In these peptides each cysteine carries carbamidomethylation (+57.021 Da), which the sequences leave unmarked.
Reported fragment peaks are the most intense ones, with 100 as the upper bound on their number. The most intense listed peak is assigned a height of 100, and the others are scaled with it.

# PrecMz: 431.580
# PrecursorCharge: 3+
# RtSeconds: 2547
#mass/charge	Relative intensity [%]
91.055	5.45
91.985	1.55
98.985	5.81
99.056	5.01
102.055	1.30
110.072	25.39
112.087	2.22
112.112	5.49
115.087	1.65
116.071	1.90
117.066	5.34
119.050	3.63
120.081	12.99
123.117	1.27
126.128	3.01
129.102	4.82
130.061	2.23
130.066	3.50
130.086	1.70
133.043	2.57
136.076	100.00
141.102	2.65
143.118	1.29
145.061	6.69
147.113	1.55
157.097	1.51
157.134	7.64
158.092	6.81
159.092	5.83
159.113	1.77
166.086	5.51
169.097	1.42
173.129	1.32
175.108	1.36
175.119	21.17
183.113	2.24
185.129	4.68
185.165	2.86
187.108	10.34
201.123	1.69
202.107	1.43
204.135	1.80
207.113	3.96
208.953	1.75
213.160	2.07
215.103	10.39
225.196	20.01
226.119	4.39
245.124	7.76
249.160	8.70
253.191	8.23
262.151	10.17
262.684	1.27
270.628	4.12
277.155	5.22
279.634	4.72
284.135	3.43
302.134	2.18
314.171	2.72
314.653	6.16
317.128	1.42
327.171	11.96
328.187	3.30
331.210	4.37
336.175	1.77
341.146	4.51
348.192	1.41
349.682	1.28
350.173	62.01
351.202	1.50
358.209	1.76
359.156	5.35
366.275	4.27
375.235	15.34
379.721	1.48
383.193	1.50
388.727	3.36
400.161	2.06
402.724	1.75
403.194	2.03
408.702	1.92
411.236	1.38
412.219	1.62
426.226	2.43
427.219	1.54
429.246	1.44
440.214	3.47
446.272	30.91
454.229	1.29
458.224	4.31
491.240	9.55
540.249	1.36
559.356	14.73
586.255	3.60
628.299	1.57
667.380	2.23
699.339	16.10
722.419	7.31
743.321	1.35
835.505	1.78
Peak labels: y1 +R = 175.12 | y2 +S = 262.15 | y3 +L = 375.24 | y4 +A = 446.27 | y5 +L = 559.36 | y6 +Y = 722.42 | y7 +I = 835.51 | b2 +GS = 145.06 | b4 +VD = 359.16 | b5 +V = 458.22 | y1-NH3 = 158.09 | y2-NH3 = 245.12 | y3-NH3 = 358.21 | y4-NH3 = 429.25 | b3-H2O = 226.12 | b4-H2O = 341.15 | b5-H2O = 440.21 | a2 = 117.07 | int SVD = 302.13 | int VDV = 314.17 | int DVI = 328.19 | int YLA = 348.19 | imm. R-NH3 = 112.09 | imm. Y = 136.08
Peptide: GSVDVIYLALSR
Confidence: toss-up
Lower-ranked matches: GSVDVLYLALSR [toss-up]
Leucine and isoleucine cannot be told apart here.
Neutral mass: 1291.718 Da

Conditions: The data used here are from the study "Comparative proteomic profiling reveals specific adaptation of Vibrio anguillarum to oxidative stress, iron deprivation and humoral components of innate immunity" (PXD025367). Sample conditions: organism: Vibrio anguillarum. Proteolysis was carried out with trypsin. Instrument: Q Exactive; fragmentation: HCD.